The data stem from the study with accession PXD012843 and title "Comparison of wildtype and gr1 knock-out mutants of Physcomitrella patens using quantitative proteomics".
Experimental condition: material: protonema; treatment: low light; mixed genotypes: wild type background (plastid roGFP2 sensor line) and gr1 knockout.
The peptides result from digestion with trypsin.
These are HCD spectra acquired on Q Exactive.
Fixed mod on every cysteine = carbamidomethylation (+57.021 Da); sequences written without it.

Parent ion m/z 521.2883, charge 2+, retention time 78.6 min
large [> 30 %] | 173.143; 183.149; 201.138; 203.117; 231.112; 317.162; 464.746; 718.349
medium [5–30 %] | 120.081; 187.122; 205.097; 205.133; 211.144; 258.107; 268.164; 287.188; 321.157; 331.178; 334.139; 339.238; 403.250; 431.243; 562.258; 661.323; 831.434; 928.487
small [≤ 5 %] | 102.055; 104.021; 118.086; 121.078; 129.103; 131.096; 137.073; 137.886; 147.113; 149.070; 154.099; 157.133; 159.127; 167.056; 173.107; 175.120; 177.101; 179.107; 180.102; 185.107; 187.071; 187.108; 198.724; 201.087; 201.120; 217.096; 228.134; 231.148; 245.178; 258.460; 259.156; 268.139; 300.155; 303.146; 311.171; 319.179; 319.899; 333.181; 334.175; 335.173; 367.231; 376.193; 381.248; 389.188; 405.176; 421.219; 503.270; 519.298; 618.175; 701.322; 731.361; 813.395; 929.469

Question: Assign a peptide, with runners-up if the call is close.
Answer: IPLGVGENSR (confidence 99%)

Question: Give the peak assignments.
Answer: 718.35: y7, 183.15: a2, 464.75: y9²⁺, 831.43: y8, 211.14: b2, 562.26: y5, 928.49: y9, 268.16: int. PLG, 661.32: y6, 175.12: y1, 367.23: int. PLGV, 102.06: immonium E, 376.19: y3, 381.25: b4, 701.32: y7-NH3